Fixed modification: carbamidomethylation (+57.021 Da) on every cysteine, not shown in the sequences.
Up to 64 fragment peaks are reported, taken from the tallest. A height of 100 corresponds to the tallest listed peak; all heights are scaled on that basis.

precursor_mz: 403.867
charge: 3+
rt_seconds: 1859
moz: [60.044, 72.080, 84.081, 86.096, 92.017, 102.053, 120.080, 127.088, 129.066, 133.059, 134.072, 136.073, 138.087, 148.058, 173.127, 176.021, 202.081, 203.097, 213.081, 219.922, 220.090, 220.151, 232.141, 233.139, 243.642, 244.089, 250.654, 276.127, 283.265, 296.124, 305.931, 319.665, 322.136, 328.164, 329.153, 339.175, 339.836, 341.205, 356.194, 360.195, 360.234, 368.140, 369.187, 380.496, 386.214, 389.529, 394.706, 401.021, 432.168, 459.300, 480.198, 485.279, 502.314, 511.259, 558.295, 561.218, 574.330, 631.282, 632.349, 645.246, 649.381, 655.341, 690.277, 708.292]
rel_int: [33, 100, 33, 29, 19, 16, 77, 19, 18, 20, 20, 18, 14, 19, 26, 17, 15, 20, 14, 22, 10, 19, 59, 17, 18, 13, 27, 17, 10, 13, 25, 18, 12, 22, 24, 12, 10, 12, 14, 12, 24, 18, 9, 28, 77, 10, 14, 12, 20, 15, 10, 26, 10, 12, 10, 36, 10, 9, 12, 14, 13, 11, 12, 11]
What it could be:
- SNETEFVK[+43.0058]GR, probability 0.85
PTMs: carbamylation on K8
Calculated mass: 1208.5786 Da
Source protein: NAD(P)/FAD-dependent oxidoreductase (ndh, I3R533)
Taxon: Haloferax mediterranei
Residues whose order the peaks leave open: S1-N2, E3-T4, V7-K8, G9-R10
Interpreted peaks: 60.04 (a(1)), 72.08 (immonium V), 120.08 (immonium F), 202.08 (b(2)), 232.14 (y(2)), 386.21 (y(3)-NH3), 432.17 (b(4)), 485.28 (y(4)-NH3), 502.31 (y(4)), 561.22 (b(5)), 632.35 (y(5)-NH3), 649.38 (y(5)), 690.28 (b(6)-H2O), 708.29 (b(6))

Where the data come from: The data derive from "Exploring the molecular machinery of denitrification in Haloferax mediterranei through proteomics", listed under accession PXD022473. The sample originates from Haloferax mediterranei ATCC 33500. The sample: strain: R-4 (ATCC 33500); material: membrane fraction (detergent micelles); genotype: wild type; treatment: anaerobic with 50 mM nitrate (denitrifying); time: 6 days anaerobic incubation; medium: 20% salt water with 0.5% yeast extract; extract: Triton X-100 solubilised membrane proteins; method: reversed-phase peptide LC, positive ESI QTOF, Auto MS/MS. The digest was prepared with trypsin. How were the ions fragmented? By CID.